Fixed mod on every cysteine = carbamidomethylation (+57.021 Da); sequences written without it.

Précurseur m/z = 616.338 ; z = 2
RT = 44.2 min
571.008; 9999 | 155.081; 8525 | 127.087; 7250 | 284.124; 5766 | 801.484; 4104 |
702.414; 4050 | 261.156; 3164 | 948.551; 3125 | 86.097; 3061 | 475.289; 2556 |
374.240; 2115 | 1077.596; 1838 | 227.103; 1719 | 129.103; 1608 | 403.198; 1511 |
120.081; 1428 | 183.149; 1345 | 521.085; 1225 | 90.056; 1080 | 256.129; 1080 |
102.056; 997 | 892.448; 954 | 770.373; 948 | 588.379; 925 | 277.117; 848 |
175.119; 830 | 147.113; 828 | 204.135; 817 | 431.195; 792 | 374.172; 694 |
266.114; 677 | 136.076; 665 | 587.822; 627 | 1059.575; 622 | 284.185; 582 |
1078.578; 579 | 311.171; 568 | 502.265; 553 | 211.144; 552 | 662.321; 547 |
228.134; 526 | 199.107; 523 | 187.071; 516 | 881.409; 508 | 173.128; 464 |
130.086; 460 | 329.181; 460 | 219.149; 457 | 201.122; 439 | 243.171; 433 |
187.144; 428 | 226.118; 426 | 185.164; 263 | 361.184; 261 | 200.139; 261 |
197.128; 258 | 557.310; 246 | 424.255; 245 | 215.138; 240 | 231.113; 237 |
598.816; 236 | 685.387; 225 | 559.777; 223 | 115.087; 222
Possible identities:
1) GPEFVNLTLGGK | 0.50
2) GPEFVNLTIGGK | 0.50
I/L variants: identical fragment masses.
Annotation, taking the likeliest candidate: 86.097 Imm-L/I; 102.056 Imm-E; 120.081 Imm-F; 127.087 a2; 129.103 y1-H2O; 130.086 y1-NH3; 147.113 y1; 155.081 b2; 187.144 internal LT-CO; 197.128 internal LT-H2O; 199.107 internal PE-CO; 200.139 internal NL-CO; 204.135 y2; 215.138 internal LT; 227.103 internal PE; 228.134 internal NL; 256.129 a3; 261.156 y3; 266.114 b3-H2O; 277.117 internal EF; 284.124 b3; 311.171 internal NLT-H2O; 329.181 internal NLT; 361.184 internal FVN; 374.172 internal PEF; 374.240 y4; 403.198 a4; 431.195 b4; 475.289 y5; 587.822 y11++; 685.387 y7-NH3; 702.414 y7; 801.484 y8; 948.551 y9; 1059.575 y10-H2O; 1077.596 y10

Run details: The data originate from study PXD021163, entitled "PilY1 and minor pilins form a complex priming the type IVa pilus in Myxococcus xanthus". Species: Myxococcus xanthus DK 1622. The sample: strain: DK1622 derivative. Cleaved with trypsin. Instrument = Q Exactive.